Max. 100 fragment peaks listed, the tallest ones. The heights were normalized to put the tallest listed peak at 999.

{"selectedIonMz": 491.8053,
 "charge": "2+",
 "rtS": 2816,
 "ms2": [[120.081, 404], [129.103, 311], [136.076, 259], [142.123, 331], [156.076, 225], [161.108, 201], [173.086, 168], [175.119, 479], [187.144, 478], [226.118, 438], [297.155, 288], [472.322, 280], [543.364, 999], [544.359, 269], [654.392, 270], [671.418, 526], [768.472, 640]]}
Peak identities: 175.119 [y1]; 472.322 [y4]; 543.364 [y5]; 671.418 [y6]; 768.472 [y7]; 654.392 [y6-NH3]; 187.144 [a2]; 226.118 [int. PQ]; 297.155 [int. PQA]
Putative IDs:
1. LTPQALLAR: high, 99%
Calculated mass: 981.5971 Da | Backbone bonds with an ion: 5 of 8 | Neutral mass: 981.596 Da

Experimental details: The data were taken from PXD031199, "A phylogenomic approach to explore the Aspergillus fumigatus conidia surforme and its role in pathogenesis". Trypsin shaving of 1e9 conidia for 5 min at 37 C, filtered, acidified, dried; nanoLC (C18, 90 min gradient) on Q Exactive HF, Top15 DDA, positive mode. Sample conditions: material: conidial surface peptides (trypsin shaving); medium: potato dextrose agar. Peptides were generated by digestion with trypsin. Data acquired on Q Exactive HF.